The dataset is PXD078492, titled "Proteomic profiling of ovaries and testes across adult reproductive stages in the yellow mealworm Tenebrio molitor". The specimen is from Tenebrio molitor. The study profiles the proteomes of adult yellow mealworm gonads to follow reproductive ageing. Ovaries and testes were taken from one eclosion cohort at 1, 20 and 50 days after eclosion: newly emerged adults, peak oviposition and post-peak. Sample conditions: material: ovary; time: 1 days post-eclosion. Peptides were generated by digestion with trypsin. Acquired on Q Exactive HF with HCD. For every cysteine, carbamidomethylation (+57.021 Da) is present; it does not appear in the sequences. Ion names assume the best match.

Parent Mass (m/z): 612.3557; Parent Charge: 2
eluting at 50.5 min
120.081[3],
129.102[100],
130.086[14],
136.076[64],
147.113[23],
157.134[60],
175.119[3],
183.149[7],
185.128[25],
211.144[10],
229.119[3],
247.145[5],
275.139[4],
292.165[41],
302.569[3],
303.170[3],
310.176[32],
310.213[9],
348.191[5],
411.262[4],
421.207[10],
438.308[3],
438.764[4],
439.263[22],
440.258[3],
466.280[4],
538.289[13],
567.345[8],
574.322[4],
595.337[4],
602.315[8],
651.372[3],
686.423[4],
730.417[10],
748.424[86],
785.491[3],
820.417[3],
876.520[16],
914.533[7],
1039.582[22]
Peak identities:
  147.113 y1
  310.176 y2
  538.289 y4
  651.372 y5
  748.424 y6
  876.520 y7
  438.764 y7^2
  1039.582 y8
  185.128 b2
  348.191 b3
  686.423 b6
  785.491 b7
  914.533 b8
  129.102 y1-H2O
  130.086 y1-NH3
  292.165 y2-H2O
  421.207 y3-H2O
  730.417 y6-H2O
  157.134 a2
  183.149 int. PI-CO
  211.144 int. PI
  229.119 int. VE
  310.213 int. PIV
  438.308 int. KPIV
  602.315 int. PIVEY
  136.076 Y immonium
ID: AIYKPIVEYK [confident]
Chemical formula: C60H94N12O15
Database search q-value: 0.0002
Protein match: Apolipophorin (GEV33_014302, A0A8J6LD42)
Taxon: Tenebrio molitor
Precursor neutral mass: 1222.697 Da
Stretches of unproven order: A1-I2